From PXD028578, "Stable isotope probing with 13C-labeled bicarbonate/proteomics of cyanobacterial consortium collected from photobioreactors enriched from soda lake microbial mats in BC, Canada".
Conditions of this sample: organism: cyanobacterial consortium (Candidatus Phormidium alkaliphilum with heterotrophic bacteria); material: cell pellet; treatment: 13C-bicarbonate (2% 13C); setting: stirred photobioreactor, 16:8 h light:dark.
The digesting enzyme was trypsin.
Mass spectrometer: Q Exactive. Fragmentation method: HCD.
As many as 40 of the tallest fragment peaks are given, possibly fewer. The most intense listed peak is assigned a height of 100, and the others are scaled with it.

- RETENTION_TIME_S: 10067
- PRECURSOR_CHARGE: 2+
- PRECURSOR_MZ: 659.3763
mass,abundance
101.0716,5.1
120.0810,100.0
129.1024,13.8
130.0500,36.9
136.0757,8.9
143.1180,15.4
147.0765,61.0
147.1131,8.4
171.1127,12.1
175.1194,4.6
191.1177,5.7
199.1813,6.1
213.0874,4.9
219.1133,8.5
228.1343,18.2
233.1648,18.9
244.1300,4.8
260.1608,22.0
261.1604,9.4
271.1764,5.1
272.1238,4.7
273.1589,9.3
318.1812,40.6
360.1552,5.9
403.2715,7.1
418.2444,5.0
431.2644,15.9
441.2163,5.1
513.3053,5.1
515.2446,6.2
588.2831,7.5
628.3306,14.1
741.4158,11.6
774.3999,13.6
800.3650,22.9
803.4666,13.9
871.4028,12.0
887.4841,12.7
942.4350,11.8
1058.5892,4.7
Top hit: GLFLIDKDGVIQ
ID confidence: 99%
Elemental formula: C61H100N14O18
Calculated mass: 1316.7340 Da
Precursor error: +3.1 ppm
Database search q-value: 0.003
Neutral mass: 1316.738 Da
Stretches of unproven order: G1-L2, D6-V10
Peak labels: y1 147.08; y2 260.16; y7 774.40; y8 887.48; b2 171.11; b3 318.18; b4 431.26; b10 1058.59; y1-17 130.05; a2 143.12; a4 403.27; int LF-28 233.16; int DK 244.13; int LF 261.16; int DGV 272.12; Q immonium 101.07; F immonium 120.08